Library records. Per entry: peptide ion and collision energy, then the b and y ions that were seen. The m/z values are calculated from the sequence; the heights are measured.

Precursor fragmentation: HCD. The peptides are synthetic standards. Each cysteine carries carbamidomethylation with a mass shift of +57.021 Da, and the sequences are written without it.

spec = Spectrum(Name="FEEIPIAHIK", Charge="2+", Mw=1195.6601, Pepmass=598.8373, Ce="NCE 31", peaks=[(147.1128, 2, "y1"), (260.1969, 2, "y2"), (277.1183, 55, "b2"), (339.7185, 8, "y6(2+)"), (397.2558, 9, "y3"), (406.1609, 57, "b3"), (468.2929, 8, "y4"), (519.2449, 3, "b4"), (581.3770, 3, "y5"), (678.4297, 100, "y6"), (791.5138, 12, "y7"), (920.5564, 22, "y8"), (1049.5990, 4, "y9")])

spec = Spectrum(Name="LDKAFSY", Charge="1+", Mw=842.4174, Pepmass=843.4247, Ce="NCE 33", peaks=[(182.0812, 4, "y1"), (229.1183, 7, "b2"), (269.1132, 9, "y2"), (357.2133, 24, "b3"), (428.2504, 100, "b4"), (575.3188, 38, "b5"), (615.3137, 14, "y5"), (662.3508, 13, "b6"), (730.3406, 5, "y6")])

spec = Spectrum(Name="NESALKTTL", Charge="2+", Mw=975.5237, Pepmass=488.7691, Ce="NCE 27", peaks=[(132.1019, 20, "y1"), (233.1496, 10, "y2"), (244.0928, 76, "b2"), (331.1248, 9, "b3"), (334.1973, 3, "y3"), (402.1619, 5, "b4"), (423.2218, 1, "b8(2+)"), (431.7477, 1, "y8(2+)"), (462.2922, 31, "y4"), (515.2460, 4, "b5"), (575.3763, 29, "y5"), (643.3409, 1, "b6"), (646.4134, 31, "y6"), (733.4454, 100, "y7"), (744.3887, 6, "b7"), (845.4363, 7, "b8"), (862.4880, 3, "y8")])

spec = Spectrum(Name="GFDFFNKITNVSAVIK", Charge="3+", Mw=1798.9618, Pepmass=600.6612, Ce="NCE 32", peaks=[(147.1128, 23, "y1"), (205.0972, 65, "b2"), (260.1969, 31, "y2"), (320.1241, 56, "b3"), (359.2653, 12, "y3"), (430.3024, 10, "y4"), (467.1925, 6, "b4"), (517.3344, 48, "y5"), (535.7689, 2, "b9(2+)"), (536.8398, 21, "y10(2+)"), (593.8613, 27, "y11(2+)"), (614.2609, 4, "b5"), (616.4028, 25, "y6"), (667.3956, 52, "y12(2+)"), (730.4457, 42, "y7"), (740.9297, 52, "y13(2+)"), (798.4432, 100, "y14(2+)"), (831.4935, 90, "y8"), (856.3988, 4, "b7"), (944.5775, 52, "y9"), (969.4828, 8, "b8"), (1072.6725, 12, "y10"), (1184.5735, 4, "b10"), (1186.7155, 8, "y11")])

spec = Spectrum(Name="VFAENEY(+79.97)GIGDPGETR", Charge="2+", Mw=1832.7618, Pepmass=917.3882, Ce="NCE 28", peaks=[(175.1190, 4, "y1"), (247.1441, 16, "b2"), (276.1666, 6, "y2"), (318.1812, 8, "b3"), (405.2092, 1, "y3"), (447.2238, 3, "b4"), (559.2834, 100, "y5"), (561.2667, 4, "b5"), (674.3104, 7, "y6"), (690.3093, 4, "b6"), (694.2799, 2, "y12(2+)"), (731.3318, 32, "y7"), (794.3198, 3, "y14(2+)"), (844.4159, 5, "y8"), (901.4374, 25, "y9"), (933.3390, 3, "b7"), (990.3605, 2, "b8"), (1103.4445, 2, "b9"), (1144.4670, 19, "y10"), (1273.5096, 5, "y11"), (1275.4929, 4, "b11"), (1387.5526, 13, "y12"), (1516.5952, 3, "y13"), (1587.6323, 5, "y14")])

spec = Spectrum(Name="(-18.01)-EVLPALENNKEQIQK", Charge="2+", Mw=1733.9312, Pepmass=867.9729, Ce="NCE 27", peaks=[(147.1128, 6, "y1"), (275.1714, 11, "y2"), (324.1918, 4, "b3"), (388.2554, 5, "y3"), (421.2445, 14, "b4"), (492.2816, 20, "b5"), (516.3140, 5, "y4"), (565.7936, 3, "y9(2+)"), (605.3657, 5, "b6"), (622.3357, 7, "y10(2+)"), (645.3566, 5, "y5"), (657.8542, 2, "y11(2+)"), (706.3806, 100, "y12(2+)"), (730.8908, 1, "b13(2+)"), (734.4083, 2, "b7"), (762.9227, 13, "y13(2+)"), (773.4516, 3, "y6"), (887.4945, 3, "y7"), (1001.5374, 13, "y8"), (1130.5801, 19, "y9"), (1219.6317, 4, "b11"), (1243.6641, 9, "y10"), (1314.7012, 4, "y11"), (1347.6903, 5, "b12"), (1411.7540, 9, "y12"), (1460.7744, 4, "b13")])

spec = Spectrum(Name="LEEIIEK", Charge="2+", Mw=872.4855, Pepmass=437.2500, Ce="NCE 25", peaks=[(147.1128, 8, "y1"), (243.1339, 55, "b2"), (276.1554, 15, "y2"), (372.1765, 13, "b3"), (389.2395, 16, "y3"), (485.2606, 8, "b4"), (502.3235, 15, "y4"), (631.3661, 100, "y5"), (760.4087, 71, "y6")])

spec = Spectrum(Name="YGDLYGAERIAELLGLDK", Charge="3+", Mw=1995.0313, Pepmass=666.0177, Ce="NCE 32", peaks=[(147.1128, 17, "y1"), (221.0921, 23, "b2"), (262.1397, 24, "y2"), (336.1190, 84, "b3"), (375.2238, 8, "y3"), (432.2453, 26, "y4"), (449.2031, 7, "b4"), (513.2380, 1, "b9(2+)"), (545.3293, 10, "y5"), (564.3428, 5, "y10(2+)"), (612.2664, 3, "b5"), (628.8641, 3, "y11(2+)"), (658.4134, 8, "y6"), (664.3826, 7, "y12(2+)"), (692.8934, 90, "y13(2+)"), (774.4250, 100, "y14(2+)"), (787.4560, 5, "y7"), (830.9670, 34, "y15(2+)"), (858.4931, 5, "y8"), (888.4805, 36, "y16(2+)"), (916.9913, 69, "y17(2+)"), (971.5771, 2, "y9"), (1384.7794, 2, "y13")])

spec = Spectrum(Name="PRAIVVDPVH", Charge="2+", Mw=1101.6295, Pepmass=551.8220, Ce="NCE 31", peaks=[(156.0768, 100, "y1"), (254.1611, 2, "b2"), (255.1452, 5, "y2"), (352.1979, 30, "y3"), (376.2267, 5, "b7(2+)"), (424.7531, 4, "b8(2+)"), (438.2823, 1, "b4"), (467.2249, 2, "y4"), (537.3508, 2, "b5"), (636.4191, 4, "b6"), (751.4461, 60, "b7"), (848.4988, 3, "b8"), (849.4828, 2, "y8"), (947.5673, 38, "b9")])

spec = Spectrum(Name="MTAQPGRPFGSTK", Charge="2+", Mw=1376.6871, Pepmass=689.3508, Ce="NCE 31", peaks=[(147.1128, 5, "y1"), (233.0954, 24, "b2"), (248.1605, 5, "y2"), (304.1326, 4, "b3"), (392.2140, 3, "y4"), (432.1911, 6, "b4"), (473.7589, 15, "y9(2+)"), (537.7881, 4, "y10(2+)"), (573.3067, 12, "y11(2+)"), (623.8306, 13, "y12(2+)"), (636.3351, 7, "y6"), (742.3665, 7, "b7"), (849.4577, 6, "y8"), (946.5105, 100, "y9"), (986.4877, 1, "b9"), (1043.5092, 3, "b10"), (1074.5691, 9, "y10"), (1130.5411, 2, "b11"), (1145.6062, 14, "y11"), (1231.5889, 3, "b12"), (1246.6538, 4, "y12")])

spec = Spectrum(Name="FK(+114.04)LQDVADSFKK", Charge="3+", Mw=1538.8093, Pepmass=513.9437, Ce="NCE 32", peaks=[(147.1128, 7, "y1"), (255.1577, 4, "y4(2+)"), (275.2078, 13, "y2"), (312.6712, 3, "y5(2+)"), (316.1818, 3, "b4(2+)"), (348.1898, 14, "y6(2+)"), (373.6952, 17, "b5(2+)"), (390.2136, 21, "b2"), (397.7240, 6, "y7(2+)"), (422.2762, 6, "y3"), (503.2976, 15, "b3"), (509.3082, 28, "y4"), (519.2667, 2, "y9(2+)"), (575.8088, 6, "y10(2+)"), (624.3351, 50, "y5"), (631.3562, 10, "b4"), (695.3723, 100, "y6"), (696.8777, 5, "y11(2+)"), (746.3832, 72, "b5"), (794.4407, 11, "y7"), (845.4516, 11, "b6"), (909.4677, 16, "y8"), (1037.5262, 2, "y9"), (1150.6102, 1, "y10")])

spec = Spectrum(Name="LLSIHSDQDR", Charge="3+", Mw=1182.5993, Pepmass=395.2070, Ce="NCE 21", peaks=[(175.1190, 2, "y1"), (227.1754, 8, "b2"), (379.1648, 36, "y6(2+)"), (418.2045, 3, "y3"), (435.7068, 6, "y7(2+)"), (479.2229, 100, "y8(2+)"), (533.2314, 2, "y4"), (535.7649, 60, "y9(2+)"), (620.2634, 12, "y5"), (757.3223, 6, "y6")])

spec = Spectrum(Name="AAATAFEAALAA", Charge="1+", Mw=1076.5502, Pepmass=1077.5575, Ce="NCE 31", peaks=[(143.0815, 4, "b2"), (214.1186, 17, "b3"), (315.1663, 30, "b4"), (386.2034, 37, "b5"), (533.2719, 28, "b6"), (662.3144, 72, "b7"), (733.3515, 100, "b8"), (804.3887, 62, "b9"), (917.4727, 14, "b10")])